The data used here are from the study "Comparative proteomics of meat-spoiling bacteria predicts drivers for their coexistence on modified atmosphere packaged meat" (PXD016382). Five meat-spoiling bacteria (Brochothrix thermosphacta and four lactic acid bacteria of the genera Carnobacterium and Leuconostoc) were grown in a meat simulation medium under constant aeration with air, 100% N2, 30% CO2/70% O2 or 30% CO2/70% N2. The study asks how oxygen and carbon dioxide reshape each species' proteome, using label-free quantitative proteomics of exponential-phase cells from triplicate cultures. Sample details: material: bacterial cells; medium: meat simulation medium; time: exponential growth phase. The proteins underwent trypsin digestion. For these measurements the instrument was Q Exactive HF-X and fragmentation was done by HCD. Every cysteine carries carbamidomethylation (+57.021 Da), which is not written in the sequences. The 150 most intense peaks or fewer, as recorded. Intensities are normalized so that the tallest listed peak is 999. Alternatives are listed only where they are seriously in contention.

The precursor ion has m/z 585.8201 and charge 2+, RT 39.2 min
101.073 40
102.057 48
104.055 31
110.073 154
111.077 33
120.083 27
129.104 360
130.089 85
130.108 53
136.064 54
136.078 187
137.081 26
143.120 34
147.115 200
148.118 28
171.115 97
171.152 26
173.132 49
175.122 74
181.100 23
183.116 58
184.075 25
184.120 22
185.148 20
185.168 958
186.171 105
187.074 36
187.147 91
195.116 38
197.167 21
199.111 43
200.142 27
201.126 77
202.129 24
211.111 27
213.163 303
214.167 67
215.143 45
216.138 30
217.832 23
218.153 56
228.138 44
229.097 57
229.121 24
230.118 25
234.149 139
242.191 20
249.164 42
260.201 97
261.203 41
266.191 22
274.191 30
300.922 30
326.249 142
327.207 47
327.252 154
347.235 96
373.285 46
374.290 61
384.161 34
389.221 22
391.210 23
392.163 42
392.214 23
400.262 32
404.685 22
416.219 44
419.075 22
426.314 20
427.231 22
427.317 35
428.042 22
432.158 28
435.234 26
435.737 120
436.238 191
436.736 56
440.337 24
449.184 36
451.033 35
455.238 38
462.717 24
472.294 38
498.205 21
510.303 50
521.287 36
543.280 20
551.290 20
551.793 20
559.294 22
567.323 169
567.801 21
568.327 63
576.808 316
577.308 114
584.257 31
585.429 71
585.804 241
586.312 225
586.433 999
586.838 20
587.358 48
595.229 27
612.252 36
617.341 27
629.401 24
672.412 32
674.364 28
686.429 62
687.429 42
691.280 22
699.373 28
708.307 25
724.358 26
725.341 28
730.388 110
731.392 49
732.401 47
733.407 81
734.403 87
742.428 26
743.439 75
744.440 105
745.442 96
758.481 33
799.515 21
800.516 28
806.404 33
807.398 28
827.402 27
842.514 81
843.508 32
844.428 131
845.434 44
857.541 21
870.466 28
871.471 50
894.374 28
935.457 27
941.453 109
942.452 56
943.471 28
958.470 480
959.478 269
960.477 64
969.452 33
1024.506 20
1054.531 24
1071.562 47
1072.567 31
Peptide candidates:
* VINNYGYLSK: very strong, 99%
Share of listed intensity explained: 44% | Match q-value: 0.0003 | Neutral mass: 1169.626 Da | Residues the ladder does not order: none
Interpreted peaks: 147.115 is y1+ | 234.149 is y2+ | 347.235 is y3+ | 510.303 is y4+ | 567.323 is y5+ | 730.388 is y6+ | 844.428 is y7+ | 958.470 is y8+ | 1071.562 is y9+ | 213.163 is b2+ | 327.207 is b3+ | 129.104 is y1-H2O+ | 130.089 is y1-NH3+ | 216.138 is y2-H2O+ | 827.402 is y7-NH3+ | 941.453 is y8-NH3+ | 1054.531 is y9-NH3+ | 185.168 is a2+ | 173.132 is int(LS-CO) | 183.116 is int(LS-H2O) | 200.142 is int(IN-CO) | 201.126 is int(LS) | 228.138 is int(IN) | 229.097 is int(NN) | 384.161 is int(YGY) | 392.163 is int(NNY) | 449.184 is int(NNYG) | 498.205 is int(NYGY) | 136.078 is immonium Y | 130.108 is y1-H2O+ isotope | 137.081 is immonium Y isotope | 148.118 is y1+ isotope | 186.171 is a2+ isotope | 202.129 is int(LS) isotope | 214.167 is b2+ isotope | 568.327 is y5+ isotope | 731.392 is y6+ isotope | 845.434 is y7+ isotope | 942.452 is y8-NH3+ isotope | 959.478 is y8+ isotope | 960.477 is y8+ 2nd isotope | 1072.567 is y9+ isotope